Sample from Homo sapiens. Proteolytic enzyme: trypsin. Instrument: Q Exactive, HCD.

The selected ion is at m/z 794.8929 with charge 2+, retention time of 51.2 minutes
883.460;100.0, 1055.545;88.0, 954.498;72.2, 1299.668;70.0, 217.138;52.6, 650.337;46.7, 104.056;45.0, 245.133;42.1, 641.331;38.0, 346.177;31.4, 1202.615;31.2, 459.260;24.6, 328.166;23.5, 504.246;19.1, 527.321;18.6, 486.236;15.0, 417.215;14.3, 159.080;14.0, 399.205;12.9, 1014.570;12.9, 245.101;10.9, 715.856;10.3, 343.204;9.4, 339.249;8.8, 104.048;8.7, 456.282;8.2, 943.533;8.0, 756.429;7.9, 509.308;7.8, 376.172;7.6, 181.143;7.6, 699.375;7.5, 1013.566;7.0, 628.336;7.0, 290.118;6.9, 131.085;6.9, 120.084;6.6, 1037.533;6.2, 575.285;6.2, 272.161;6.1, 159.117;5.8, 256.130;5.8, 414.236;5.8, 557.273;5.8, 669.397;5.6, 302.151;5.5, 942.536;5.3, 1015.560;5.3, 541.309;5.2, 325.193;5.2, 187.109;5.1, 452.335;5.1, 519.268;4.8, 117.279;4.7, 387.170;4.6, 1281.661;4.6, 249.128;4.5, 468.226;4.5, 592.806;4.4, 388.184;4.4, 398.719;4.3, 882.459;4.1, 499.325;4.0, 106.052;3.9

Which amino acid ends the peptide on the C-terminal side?
Arginine, written R.

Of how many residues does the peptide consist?
Peptide length = 16 residues.

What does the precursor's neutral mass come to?
Mass (neutral) 1587.771 Da, computed as (m/z − 1.00728) × 2.

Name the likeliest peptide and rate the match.
SAMPFTASPASSTTAR[Label:13C(6)]
Assignment confidence: 99%
Competing matches: nothing close

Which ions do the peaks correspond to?
int(ASP) 256.13 | b3+ 290.12 | int(PFT-H2O) 328.17 | int(PFT) 346.18 | int(MPF) 376.17 | b4+ 387.17 | y8++ 398.72 | int(PFTA) 417.22 | int(PFTAS) 504.25 | y11-H2O++ 519.27 | y5+ 541.31 | y12-H2O++ 592.81 | y6+ 628.34 | y13-H2O++ 641.33 | y13++ 650.34 | y7+ 699.38 | y14++ 715.86 | y9+ 883.46 | y10+ 954.50 | y11-H2O+ 1037.53 | y11+ 1055.55 | y12+ 1202.62 | y13-H2O+ 1281.66 | y13+ 1299.67

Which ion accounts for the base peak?
The annotation at m/z 883.460 is y9+, which stands for the last 9 residues (SPASSTTAR), charge 1+.

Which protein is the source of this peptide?
PDZ and LIM domain protein 1 (PDLIM1, O00151), residues 123 to 138.